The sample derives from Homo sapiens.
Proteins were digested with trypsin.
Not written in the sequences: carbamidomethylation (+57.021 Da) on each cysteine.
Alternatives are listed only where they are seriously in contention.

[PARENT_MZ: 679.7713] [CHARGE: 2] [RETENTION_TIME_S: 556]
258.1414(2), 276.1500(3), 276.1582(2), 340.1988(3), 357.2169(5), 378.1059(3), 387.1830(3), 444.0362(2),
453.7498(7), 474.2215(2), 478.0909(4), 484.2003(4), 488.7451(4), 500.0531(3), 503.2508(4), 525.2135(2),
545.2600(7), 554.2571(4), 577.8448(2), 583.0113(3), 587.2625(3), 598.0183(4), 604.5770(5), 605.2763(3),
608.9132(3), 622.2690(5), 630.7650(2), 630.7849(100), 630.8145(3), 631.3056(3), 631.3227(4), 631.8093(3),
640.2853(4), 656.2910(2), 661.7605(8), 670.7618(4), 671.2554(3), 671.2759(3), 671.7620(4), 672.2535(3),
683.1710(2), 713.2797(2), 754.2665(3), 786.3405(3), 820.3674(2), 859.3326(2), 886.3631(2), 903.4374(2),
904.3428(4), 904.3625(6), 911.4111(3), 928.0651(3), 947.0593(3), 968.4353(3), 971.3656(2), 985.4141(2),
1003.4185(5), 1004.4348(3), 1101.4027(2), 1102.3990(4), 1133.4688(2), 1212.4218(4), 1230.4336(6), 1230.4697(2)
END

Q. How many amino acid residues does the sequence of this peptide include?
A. 11 amino acid residues.

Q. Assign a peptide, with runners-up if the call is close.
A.
1. KEVS(ph)DDEAEEK - 0.99

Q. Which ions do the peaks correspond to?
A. 276.1582 y2, 605.2763 y5, 1101.4027 y9, 1230.4336 y10, 258.1414 b2, 357.2169 b3, 754.2665 b6, 1212.4218 b10, 387.1830 y3-H2O, 587.2625 y5-H2O, 904.3625 y8-H3PO4, 1003.4185 y9-H3PO4, 656.2910 b6-H3PO4, 985.4141 b9-H3PO4, 630.7849 prec-H3PO4²⁺, 670.7618 prec-H2O²⁺, 671.2554 prec-NH3²⁺, 671.7620 prec-NH3²⁺ isotope

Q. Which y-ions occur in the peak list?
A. y2, y5, y9 and y10.

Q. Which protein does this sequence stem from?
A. Heat shock protein HSP 90-alpha (HSP90AA1, P07900), residues 228 to 238.

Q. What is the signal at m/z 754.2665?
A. You are looking at b6 at m/z 754.2665, which corresponds to the first 6 residues (KEVSDD), charge 1+.

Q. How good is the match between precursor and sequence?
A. From the calculated m/z, 679.7716, an error of -0.4 ppm follows.